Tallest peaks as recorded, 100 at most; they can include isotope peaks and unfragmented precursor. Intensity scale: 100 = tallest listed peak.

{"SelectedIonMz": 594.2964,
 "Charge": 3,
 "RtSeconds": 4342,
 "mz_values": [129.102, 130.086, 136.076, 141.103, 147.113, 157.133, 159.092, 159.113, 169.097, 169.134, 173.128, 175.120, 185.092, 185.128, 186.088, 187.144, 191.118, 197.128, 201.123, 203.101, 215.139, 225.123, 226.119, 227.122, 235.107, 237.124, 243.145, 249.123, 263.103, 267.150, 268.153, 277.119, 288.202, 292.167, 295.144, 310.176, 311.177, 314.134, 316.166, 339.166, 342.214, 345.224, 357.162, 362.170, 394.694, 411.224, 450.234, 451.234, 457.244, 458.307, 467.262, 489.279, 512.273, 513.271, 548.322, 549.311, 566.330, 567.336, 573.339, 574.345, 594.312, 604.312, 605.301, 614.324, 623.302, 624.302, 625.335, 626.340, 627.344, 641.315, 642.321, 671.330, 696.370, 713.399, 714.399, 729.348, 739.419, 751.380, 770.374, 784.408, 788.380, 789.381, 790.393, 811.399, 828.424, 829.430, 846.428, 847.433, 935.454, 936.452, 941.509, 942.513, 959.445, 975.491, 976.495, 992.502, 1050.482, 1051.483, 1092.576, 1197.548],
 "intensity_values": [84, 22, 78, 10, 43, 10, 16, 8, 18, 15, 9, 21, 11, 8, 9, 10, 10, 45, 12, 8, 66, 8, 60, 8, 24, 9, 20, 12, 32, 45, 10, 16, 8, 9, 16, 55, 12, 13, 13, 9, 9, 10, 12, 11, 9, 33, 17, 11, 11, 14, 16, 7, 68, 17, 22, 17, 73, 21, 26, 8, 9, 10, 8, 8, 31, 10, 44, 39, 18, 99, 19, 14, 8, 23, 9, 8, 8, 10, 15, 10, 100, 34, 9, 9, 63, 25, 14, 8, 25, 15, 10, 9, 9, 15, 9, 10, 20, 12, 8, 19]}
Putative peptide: ELNKVFDFFETTYK, 0.99
Modified residues: none; Formula: C85H121N17O25; Precursor mass error: -2.6 ppm; Intensity explained: 66%; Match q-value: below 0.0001; Residues whose order the peaks leave open: E1-V5
Assignments: 147.11 y1 +K, 310.18 y2 +Y, 411.22 y3 +T, 512.27 y4 +T, 641.32 y5 +E, 788.38 y6 +F, 394.69 y6^2+, 935.45 y7 +F, 1050.48 y8 +D, 1197.55 y9 +F, 846.43 b7, 129.10 y1-H2O, 130.09 y1-NH3, 292.17 y2-H2O, 623.30 y5-H2O, 770.37 y6-H2O, 225.12 b2-H2O, 339.17 b3-H2O, 467.26 b4-H2O, 566.33 b5-H2O, 713.40 b6-H2O, 828.42 b7-H2O, 975.49 b8-H2O, 215.14 a2, 185.09 TT-H2O internal, 203.10 TT internal, 235.11 FD-CO internal, 243.15 NK internal, 249.12 FE-CO internal, 263.10 FD internal, 267.15 FF-CO internal, 277.12 FE internal, 295.14 FF internal, 342.21 NKV internal, 362.17 VFD internal, 489.28 NKVF internal, 136.08 imm. Y, 268.15 FF-CO internal 13C, 311.18 y2 13C, 567.34 b5-H2O 13C, 624.30 y5-H2O 13C, 642.32 y5 13C, 714.40 b6-H2O 13C, 789.38 y6 13C, 829.43 b7-H2O 13C, 847.43 b7 13C, 936.45 y7 13C, 976.50 b8-H2O 13C, 1051.48 y8 13C

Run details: Species: Maribacter sp. MAR_2009_72. Proteins were proteolysed with trypsin. Instrument = Q Exactive HF; fragmentation = HCD.